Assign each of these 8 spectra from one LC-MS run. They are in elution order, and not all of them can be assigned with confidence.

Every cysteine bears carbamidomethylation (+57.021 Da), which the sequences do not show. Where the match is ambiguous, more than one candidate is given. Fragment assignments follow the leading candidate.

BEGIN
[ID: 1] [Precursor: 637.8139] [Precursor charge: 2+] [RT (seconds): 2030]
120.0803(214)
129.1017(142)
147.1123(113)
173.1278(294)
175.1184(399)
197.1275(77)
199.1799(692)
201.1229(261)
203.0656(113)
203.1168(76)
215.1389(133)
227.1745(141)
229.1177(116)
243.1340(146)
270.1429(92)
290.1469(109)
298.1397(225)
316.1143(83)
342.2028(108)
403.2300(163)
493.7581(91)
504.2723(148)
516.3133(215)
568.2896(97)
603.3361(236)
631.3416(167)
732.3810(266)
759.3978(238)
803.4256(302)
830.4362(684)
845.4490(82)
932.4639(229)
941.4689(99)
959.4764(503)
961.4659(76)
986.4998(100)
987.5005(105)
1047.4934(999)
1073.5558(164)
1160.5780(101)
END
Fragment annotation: 175.12 y1 | 290.15 y2 | 403.23 y3 | 516.31 y4 | 631.34 y5 | 759.40 y6 | 830.44 y7 | 959.48 y8 | 203.07 b2 | 941.47 y8-H2O | 298.14 b3-H2O | 342.20 int DII
Proposed peptide: DSLEAQDIIDR 99%
PTMs: none
Chemical formula: C52H87N15O22
Explained intensity: 35%
Bond coverage: 9 of 10
Neutral mass: 1273.613 Da

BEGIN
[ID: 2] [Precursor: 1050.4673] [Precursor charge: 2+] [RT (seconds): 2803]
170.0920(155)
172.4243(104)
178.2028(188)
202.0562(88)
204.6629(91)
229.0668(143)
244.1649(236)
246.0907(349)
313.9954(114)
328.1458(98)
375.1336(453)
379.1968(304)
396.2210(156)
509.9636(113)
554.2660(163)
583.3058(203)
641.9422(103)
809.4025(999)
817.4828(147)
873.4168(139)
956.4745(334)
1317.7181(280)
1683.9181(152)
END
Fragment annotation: 583.31 y5 | 809.40 y7 | 956.47 y8 | 246.09 b2 | 375.13 b3 | 229.07 b2-NH3
Proposed peptide: NMELSYNEYFPETTSFK 90%
PTMs: none
Chemical formula: C95H134N20O32S
Explained intensity: 49%
Bond coverage: 5 of 16
Neutral mass: 2098.920 Da

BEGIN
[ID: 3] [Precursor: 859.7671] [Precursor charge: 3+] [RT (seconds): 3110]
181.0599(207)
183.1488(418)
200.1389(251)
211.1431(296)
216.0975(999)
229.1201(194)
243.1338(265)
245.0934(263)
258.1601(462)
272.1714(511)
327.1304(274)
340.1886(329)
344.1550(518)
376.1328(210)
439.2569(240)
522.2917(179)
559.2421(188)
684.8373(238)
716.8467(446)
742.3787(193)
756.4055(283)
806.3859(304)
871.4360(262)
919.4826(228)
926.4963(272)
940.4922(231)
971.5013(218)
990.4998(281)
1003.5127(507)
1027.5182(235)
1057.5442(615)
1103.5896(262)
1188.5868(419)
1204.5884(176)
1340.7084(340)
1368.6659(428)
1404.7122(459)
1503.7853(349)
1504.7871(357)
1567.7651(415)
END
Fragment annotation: 806.39 y7 | 990.50 y9 | 1103.59 y10 | 1404.71 y13 | 1567.77 y14 | 1003.51 y18(2+) | 216.10 b2 | 344.16 b3 | 742.38 y7-CH4SO | 1340.71 y13-CH4SO | 1503.79 y14-CH4SO | 327.13 b3-NH3 | 340.19 int EPI | 439.26 int VEPI | 1504.79 y14-CH4SO+i
Proposed peptide: SQQVEPIEVYSDVLALSM[Oxidation]RPDGK 90%
PTMs: oxidation on M18
Chemical formula: C111H181N29O39S
Explained intensity: 44%
Bond coverage: 8 of 22
Neutral mass: 2576.279 Da

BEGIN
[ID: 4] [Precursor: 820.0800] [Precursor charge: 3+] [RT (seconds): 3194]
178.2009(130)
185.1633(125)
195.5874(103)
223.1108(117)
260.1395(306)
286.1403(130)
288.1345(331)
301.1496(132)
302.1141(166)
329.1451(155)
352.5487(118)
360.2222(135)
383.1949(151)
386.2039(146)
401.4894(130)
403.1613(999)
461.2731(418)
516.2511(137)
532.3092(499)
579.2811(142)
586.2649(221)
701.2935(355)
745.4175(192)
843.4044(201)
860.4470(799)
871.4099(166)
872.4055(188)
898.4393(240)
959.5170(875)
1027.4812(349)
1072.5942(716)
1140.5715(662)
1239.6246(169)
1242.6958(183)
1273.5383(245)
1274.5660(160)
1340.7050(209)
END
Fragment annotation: 360.22 y3 | 461.27 y4 | 532.31 y5 | 745.42 y7 | 860.45 y8 | 959.52 y9 | 1072.59 y10 | 1242.70 y12 | 288.13 b2 | 403.16 b3 | 516.25 b4 | 1273.54 b12 | 843.40 y8-NH3 | 1340.71 y13-NH3 | 260.14 a2 | 286.14 int IDG | 302.11 int WD | 329.15 int VDN | 386.20 int NVAT | 586.26 int PTGGCI
Proposed peptide: TWDLPTGGCIDGIIVDNVATNVK 99%
PTMs: only the fixed ones
Chemical formula: C107H172N28O36S
Explained intensity: 67%
Bond coverage: 12 of 22
Neutral mass: 2457.218 Da

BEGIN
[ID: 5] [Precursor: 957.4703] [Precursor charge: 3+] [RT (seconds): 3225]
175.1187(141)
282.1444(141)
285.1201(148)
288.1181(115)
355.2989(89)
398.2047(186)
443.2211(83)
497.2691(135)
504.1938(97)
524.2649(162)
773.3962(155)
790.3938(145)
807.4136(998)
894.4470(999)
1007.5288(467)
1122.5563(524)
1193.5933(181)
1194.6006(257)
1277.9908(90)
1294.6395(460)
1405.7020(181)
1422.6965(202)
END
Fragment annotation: 175.12 y1 | 524.26 y3 | 807.41 y6 | 894.45 y7 | 1007.53 y8 | 1122.56 y9 | 1193.59 y10 | 1294.64 y11 | 1422.70 y12 | 398.20 b4-H2O | 497.27 b5-H2O | 288.12 int TAD | 443.22 int NTVQ | 1194.60 y10+i
Proposed peptide: ISNTVQFMDPTTLQTADLSPSVYWR 90%
PTMs: none
Chemical formula: C128H196N32O41S
Explained intensity: 82%
Bond coverage: 9 of 24
Neutral mass: 2869.389 Da

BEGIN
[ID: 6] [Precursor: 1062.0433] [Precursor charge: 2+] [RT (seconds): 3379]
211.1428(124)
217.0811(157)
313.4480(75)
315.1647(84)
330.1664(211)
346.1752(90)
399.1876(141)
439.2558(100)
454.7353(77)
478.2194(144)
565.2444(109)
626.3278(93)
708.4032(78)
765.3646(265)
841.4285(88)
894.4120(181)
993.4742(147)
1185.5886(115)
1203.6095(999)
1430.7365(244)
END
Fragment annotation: 478.22 y4 | 565.24 y5 | 765.36 y7 | 894.41 y8 | 993.47 y9 | 1203.61 y11 | 1430.74 y13 | 217.08 b2 | 330.17 b3 | 1185.59 y11-H2O | 211.14 int IP | 315.16 int SIN | 439.26 int PLVE
Proposed peptide: TDLYSINIPLVESLSDDTK 99%
PTMs: none
Chemical formula: C93H151N21O35
Explained intensity: 82%
Bond coverage: 9 of 18
Neutral mass: 2122.072 Da

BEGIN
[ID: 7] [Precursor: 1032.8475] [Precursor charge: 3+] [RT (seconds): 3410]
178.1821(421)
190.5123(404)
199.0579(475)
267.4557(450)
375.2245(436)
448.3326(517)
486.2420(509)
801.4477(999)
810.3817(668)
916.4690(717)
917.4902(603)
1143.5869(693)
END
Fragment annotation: 375.22 y3 | 801.45 y7 | 916.47 y8 | 1143.59 y10
Proposed peptide: TKGDGMTSAVASIGSIYQWNLDGLQQLDK 60% / other 40%
Neutral mass: 3095.521 Da

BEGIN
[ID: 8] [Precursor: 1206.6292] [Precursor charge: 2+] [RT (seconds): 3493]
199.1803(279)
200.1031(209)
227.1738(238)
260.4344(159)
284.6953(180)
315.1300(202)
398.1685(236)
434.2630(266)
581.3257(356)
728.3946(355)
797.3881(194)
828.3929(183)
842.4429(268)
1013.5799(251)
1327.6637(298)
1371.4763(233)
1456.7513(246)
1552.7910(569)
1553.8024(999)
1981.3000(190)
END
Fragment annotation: 434.26 y4 | 581.33 y5 | 728.39 y6 | 1552.79 y14 | 227.17 b2 | 842.44 b8-H2O | 199.18 a2 | 200.10 int AQ | 315.13 int QGE | 1553.80 y14+i
Proposed peptide: LLAQGETFPQNEATALFFSISK 90%
PTMs: none
Chemical formula: C111H170N26O34
Explained intensity: 63%
Bond coverage: 5 of 21
Neutral mass: 2411.244 Da

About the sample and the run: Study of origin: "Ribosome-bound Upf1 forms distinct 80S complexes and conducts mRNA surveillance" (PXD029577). The origin of the sample is Saccharomyces cerevisiae. RNase I-digested lysates; anti-FLAG immunopurification of ribosomes; sucrose cushion pelleting; short SDS-PAGE, in-gel trypsin digestion; nanoLC C18 reversed-phase, 60 min gradient; data-dependent HCD MS/MS on Orbitrap Fusion Lumos or Q Exactive. The sample: method: Orbitrap Fusion Lumos, C-terminal FLAG tag dataset. Enzyme: trypsin.